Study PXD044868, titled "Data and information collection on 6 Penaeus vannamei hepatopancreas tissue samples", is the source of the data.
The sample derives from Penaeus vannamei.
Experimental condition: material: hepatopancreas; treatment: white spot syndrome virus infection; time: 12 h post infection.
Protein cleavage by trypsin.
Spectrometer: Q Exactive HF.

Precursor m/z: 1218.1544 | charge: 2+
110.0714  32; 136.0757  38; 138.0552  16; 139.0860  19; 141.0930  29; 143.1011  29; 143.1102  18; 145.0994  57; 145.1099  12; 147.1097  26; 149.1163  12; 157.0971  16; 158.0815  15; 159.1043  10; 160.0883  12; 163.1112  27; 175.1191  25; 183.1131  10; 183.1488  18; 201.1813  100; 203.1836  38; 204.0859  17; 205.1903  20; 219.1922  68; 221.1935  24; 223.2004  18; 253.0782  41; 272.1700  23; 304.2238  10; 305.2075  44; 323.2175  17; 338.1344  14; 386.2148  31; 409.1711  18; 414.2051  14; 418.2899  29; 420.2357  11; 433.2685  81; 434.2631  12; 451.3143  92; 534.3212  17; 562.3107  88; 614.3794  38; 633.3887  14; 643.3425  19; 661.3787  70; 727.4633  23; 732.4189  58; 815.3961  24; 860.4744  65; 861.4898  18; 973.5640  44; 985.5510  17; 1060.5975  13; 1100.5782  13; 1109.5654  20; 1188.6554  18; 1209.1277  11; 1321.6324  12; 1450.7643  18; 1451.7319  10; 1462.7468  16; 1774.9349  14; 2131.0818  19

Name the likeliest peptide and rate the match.
(itraq8)-QEVAQLSQFDEELYK(itraq8)
Confidence in the match: 99%

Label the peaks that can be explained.
136.0757 Imm-Y, 433.2685 b1, 451.3143 y1, 534.3212 a2, 562.3107 b2, 614.3794 y2, 633.3887 a3, 661.3787 b3, 727.4633 y3, 732.4189 b4, 860.4744 b5, 973.5640 b6, 985.5510 y5, 1060.5975 b7, 1100.5782 y6, 1188.6554 b8, 1209.1277 p-H2O++, 1450.7643 b10, 1462.7468 y9, 1774.9349 y12

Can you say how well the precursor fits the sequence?
Error +4.2 ppm vs. calculated m/z 1218.1493.

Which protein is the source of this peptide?
serine--tRNA ligase (C7M84_022485, A0A423U6I5), residues 233 to 247.

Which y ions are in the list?
y1, y2, y3, y5, y6, y9 and y12.

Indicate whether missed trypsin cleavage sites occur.
The peptide contains none.